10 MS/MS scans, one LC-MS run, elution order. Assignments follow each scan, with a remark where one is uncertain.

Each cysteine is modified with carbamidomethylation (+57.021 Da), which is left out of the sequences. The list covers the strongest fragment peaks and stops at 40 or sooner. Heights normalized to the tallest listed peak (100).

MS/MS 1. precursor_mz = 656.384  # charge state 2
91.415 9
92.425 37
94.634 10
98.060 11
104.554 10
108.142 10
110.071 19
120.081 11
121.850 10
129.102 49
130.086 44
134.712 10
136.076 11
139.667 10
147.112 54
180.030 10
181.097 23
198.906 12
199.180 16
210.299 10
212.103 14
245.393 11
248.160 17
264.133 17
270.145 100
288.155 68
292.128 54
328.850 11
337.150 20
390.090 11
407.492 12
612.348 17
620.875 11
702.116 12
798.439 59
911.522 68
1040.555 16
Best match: SSLILSVHSQIK
ID confidence: 0.90
Peak assignments: 110.071 -> H immonium, 129.102 -> y(1)-H2O, 130.086 -> y(1)-NH3, 147.112 -> y(1), 270.145 -> b(3)-H2O, 288.155 -> b(3), 612.348 -> y(5), 798.439 -> y(7), 911.522 -> y(8)

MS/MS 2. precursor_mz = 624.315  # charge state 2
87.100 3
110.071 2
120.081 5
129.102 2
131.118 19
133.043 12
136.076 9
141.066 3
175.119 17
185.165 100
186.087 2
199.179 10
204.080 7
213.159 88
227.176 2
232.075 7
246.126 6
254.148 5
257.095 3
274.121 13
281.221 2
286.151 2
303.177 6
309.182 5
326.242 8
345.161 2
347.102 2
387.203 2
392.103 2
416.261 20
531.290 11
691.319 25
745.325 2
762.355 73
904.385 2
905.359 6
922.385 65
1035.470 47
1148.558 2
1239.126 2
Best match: VLLCACDLQR
ID confidence: 0.99
Peak assignments: 133.043 -> C(cam) immonium, 175.119 -> y(1), 185.165 -> a(2), 199.179 -> internal LL-CO, 204.080 -> internal CA-CO, 213.159 -> b(2), 227.176 -> internal LL, 232.075 -> internal CA, 246.126 -> internal LC-CO, 274.121 -> internal LC, 286.151 -> y(2)-NH3, 303.177 -> y(2), 326.242 -> b(3), 345.161 -> internal LCA, 347.102 -> internal ACD, 387.203 -> internal LLC, 392.103 -> internal CAC, 416.261 -> y(3), 531.290 -> y(4), 691.319 -> y(5), 745.325 -> y(6)-NH3, 762.355 -> y(6), 905.359 -> y(7)-NH3, 922.385 -> y(7), 1035.470 -> y(8), 1148.558 -> y(9)

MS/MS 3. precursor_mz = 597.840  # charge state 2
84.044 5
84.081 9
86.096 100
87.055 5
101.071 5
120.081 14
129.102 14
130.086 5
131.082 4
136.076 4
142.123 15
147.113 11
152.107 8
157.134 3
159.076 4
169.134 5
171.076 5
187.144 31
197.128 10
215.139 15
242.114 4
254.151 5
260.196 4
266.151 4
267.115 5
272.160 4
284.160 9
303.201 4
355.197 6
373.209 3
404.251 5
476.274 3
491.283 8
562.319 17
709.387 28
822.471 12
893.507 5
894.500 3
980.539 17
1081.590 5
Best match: LTSALFASTGVK
ID confidence: 0.99
Peak assignments: 84.081 -> K-NH3 immonium, 86.096 -> L/I immonium, 120.081 -> F immonium, 129.102 -> y(1)-H2O, 130.086 -> y(1)-NH3, 131.082 -> internal SA-CO, 147.113 -> y(1), 159.076 -> internal SA, 187.144 -> a(2), 197.128 -> b(2)-H2O, 215.139 -> b(2), 254.151 -> internal SAL-H2O, 272.160 -> internal SAL, 284.160 -> b(3)-H2O, 303.201 -> y(3), 355.197 -> y(7) 2+, 373.209 -> b(4), 404.251 -> y(4), 491.283 -> y(5), 562.319 -> y(6), 709.387 -> y(7), 822.471 -> y(8), 893.507 -> y(9), 980.539 -> y(10), 1081.590 -> y(11)

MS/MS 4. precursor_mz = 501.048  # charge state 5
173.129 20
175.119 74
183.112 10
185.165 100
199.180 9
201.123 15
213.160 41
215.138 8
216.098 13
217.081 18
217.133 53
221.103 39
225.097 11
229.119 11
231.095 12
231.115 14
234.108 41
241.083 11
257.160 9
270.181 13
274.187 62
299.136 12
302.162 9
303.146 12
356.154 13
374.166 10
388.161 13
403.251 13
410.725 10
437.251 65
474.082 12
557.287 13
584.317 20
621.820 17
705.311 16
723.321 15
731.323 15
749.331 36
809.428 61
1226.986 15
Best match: EEGGRHTPFFTNYRPQFYVR
ID confidence: 0.90
Peak assignments: 175.119 -> y(1), 231.095 -> a(2), 241.083 -> b(2)-H2O, 257.160 -> y(2)-NH3, 274.187 -> y(2), 437.251 -> y(3), 584.317 -> y(4), 621.820 -> y(9) 2+, 749.331 -> b(7)-H2O, 809.428 -> y(6)

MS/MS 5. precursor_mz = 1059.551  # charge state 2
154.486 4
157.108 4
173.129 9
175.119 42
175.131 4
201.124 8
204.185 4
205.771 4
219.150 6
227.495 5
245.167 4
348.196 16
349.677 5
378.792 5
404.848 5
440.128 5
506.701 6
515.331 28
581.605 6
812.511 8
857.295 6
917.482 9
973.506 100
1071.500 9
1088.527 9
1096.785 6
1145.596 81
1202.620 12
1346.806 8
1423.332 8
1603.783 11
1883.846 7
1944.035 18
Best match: SIFVEANRLDGNTGENLIR
ID confidence: 0.90
Peak assignments: 157.108 -> y(1)-H2O, 173.129 -> a(2), 175.119 -> y(1), 201.124 -> b(2), 348.196 -> b(3), 515.331 -> y(4), 917.482 -> b(8), 973.506 -> y(9), 1071.500 -> y(10)-NH3, 1088.527 -> y(10), 1145.596 -> b(10), 1202.620 -> b(11), 1603.783 -> b(15)

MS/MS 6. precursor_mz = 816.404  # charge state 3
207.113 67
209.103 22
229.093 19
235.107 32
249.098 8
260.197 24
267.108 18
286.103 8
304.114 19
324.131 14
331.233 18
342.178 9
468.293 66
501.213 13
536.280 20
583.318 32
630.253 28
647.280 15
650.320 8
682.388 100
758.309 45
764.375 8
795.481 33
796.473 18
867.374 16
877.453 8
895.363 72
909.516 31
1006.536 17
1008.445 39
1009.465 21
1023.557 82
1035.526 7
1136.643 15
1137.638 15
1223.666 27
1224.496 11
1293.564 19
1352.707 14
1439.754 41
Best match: AYEHEQHISESINNIVDHAIK
ID confidence: 0.99
Peak assignments: 207.113 -> a(2), 209.103 -> internal HA, 229.093 -> internal NN, 235.107 -> b(2), 249.098 -> internal EH-H2O, 260.197 -> y(2), 267.108 -> internal EH, 286.103 -> internal SES-H2O, 304.114 -> internal SES, 324.131 -> internal DHA, 331.233 -> y(3), 342.178 -> internal INN, 468.293 -> y(4), 501.213 -> b(4), 583.318 -> y(5), 630.253 -> b(5), 647.280 -> b(11)-H2O 2+, 682.388 -> y(6), 758.309 -> b(6), 795.481 -> y(7), 867.374 -> a(7), 895.363 -> b(7), 909.516 -> y(8), 1006.536 -> y(9)-NH3, 1008.445 -> b(8), 1023.557 -> y(9), 1136.643 -> y(10), 1137.638 -> y(10) M+1, 1223.666 -> y(11), 1293.564 -> b(11)-H2O, 1352.707 -> y(12), 1439.754 -> y(13)

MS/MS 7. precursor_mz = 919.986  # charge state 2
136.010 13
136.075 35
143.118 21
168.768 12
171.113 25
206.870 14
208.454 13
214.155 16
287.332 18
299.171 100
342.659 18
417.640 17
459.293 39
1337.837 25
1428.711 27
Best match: AVQLYGYSQQEIAQLK
ID confidence: 0.60
Runners-up: another sequence or form (confidence 0.40)
Peak assignments: 136.075 -> Y immonium, 143.118 -> a(2), 171.113 -> b(2), 299.171 -> b(3), 459.293 -> y(4)

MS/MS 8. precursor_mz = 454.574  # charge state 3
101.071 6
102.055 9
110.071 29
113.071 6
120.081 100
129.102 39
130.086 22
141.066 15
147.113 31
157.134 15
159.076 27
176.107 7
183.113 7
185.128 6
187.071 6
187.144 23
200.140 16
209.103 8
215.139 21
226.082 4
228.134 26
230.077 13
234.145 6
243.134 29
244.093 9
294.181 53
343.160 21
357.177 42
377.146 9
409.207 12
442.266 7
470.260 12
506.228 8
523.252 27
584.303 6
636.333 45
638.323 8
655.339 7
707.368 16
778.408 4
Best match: IENLNAALNDFK
ID confidence: 0.99
Peak assignments: 102.055 -> E immonium, 120.081 -> F immonium, 129.102 -> y(1)-H2O, 130.086 -> y(1)-NH3, 147.113 -> y(1), 157.134 -> internal AL-CO, 185.128 -> internal AL, 200.140 -> internal NL-CO, 215.139 -> a(2), 226.082 -> internal EN-H2O, 228.134 -> internal NL, 230.077 -> internal ND, 243.134 -> b(2), 244.093 -> internal EN, 294.181 -> y(2), 343.160 -> internal LND, 357.177 -> b(3), 377.146 -> internal NDF, 409.207 -> y(3), 442.266 -> a(4), 470.260 -> b(4), 506.228 -> y(4)-NH3, 523.252 -> y(4), 584.303 -> b(5), 636.333 -> y(5), 655.339 -> b(6), 707.368 -> y(6), 778.408 -> y(7)

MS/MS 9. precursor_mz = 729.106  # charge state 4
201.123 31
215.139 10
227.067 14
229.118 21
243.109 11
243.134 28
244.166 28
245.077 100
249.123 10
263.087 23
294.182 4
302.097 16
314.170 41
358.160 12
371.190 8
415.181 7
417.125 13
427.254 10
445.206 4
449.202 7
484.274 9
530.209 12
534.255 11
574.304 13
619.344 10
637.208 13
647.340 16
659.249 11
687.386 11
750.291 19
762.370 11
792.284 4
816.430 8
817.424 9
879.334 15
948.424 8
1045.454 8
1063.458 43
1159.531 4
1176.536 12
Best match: AIQNSIEVTNHVENGDFTQEIACVPK
ID confidence: 0.60
Runners-up: another sequence or form (confidence 0.40)
Peak assignments: 244.166 -> y(2), 574.304 -> y(5), 687.386 -> y(6), 816.430 -> y(7)

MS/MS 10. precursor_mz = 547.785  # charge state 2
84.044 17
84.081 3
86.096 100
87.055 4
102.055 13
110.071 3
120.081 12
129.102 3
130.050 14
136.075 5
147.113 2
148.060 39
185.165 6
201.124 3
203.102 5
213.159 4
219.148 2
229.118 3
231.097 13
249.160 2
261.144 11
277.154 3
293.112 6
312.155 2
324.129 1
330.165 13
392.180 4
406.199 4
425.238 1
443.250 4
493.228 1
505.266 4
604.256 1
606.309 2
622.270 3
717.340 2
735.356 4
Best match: TEVIYEVIE
ID confidence: 0.99
Peak assignments: 84.044 -> E-H2O immonium, 86.096 -> L/I immonium, 102.055 -> E immonium, 130.050 -> y(1)-H2O, 136.075 -> Y immonium, 148.060 -> y(1), 185.165 -> internal VI-CO, 201.124 -> internal EV-CO, 203.102 -> a(2), 213.159 -> internal VI, 229.118 -> internal EV, 231.097 -> b(2), 249.160 -> internal IY-CO, 261.144 -> y(2), 277.154 -> internal IY, 293.112 -> internal YE, 312.155 -> b(3)-H2O, 330.165 -> b(3), 392.180 -> internal YEV, 406.199 -> internal IYE, 425.238 -> b(4)-H2O, 443.250 -> b(4), 505.266 -> internal EVIY, 606.309 -> b(5), 717.340 -> b(6)-H2O, 735.356 -> b(6)

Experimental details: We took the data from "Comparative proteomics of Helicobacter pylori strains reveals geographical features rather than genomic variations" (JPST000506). Sample details: organism: Helicobacter pylori. Proteins were subjected to digestion with trypsin.